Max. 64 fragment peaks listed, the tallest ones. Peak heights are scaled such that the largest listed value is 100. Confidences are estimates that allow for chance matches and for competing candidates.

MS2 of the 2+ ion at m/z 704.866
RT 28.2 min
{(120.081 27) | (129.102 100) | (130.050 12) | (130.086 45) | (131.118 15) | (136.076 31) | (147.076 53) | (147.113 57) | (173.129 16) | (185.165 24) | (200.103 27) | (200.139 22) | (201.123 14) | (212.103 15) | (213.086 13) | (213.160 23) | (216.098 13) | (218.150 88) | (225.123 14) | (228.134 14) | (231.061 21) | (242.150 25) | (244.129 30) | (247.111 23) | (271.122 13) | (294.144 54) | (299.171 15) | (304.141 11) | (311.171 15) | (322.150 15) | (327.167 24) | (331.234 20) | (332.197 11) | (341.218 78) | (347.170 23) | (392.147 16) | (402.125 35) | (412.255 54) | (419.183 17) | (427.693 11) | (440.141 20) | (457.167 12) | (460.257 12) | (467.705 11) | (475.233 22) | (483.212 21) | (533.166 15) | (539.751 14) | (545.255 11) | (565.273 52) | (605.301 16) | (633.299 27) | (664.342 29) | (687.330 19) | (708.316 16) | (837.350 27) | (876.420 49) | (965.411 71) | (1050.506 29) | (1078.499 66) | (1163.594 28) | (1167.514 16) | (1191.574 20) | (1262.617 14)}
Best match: MRQEYEQLIAK [0.99]
Modifications: none
Backbone bonds with an ion: 7 of 10
Protein: Keratin, type I cytoskeletal 9 (KRT9, P35527)
Protein positions: 326-336
Protein's organism: Homo sapiens
Observed mass: 1407.717 Da
Cleavage: one end was not made by the enzyme
Stretches of unproven order: M1-E4
Peak assignments:
- y1-H2O, 129.102
- y2, 218.150
- b7, 965.411
- b8, 1078.499
- y1, 147.113
- y1-NH3, 130.086
- Imm-Y, 136.076
- a8, 1050.506
- a9, 1163.594
- b6, 837.350
- y2-H2O, 200.139
- b7^2, 483.212
- b9, 1191.574
- y3, 331.234
- b6^2, 419.183
- b5, 708.316
- y2-NH3, 201.123
- b8^2, 539.751
- b10, 1262.617
- b2-NH3, 271.122
- b4, 545.255

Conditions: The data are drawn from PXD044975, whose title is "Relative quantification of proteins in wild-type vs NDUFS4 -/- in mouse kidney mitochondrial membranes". Species of origin: Mus musculus. Experimental condition: material: kidney mitochondrial membranes; genotype: Ndufs4 knockout (-/-); health: Leigh syndrome model; time: age 4-5 weeks. Protein cleavage by trypsin. Data were collected with HCD fragmentation on Q Exactive HF.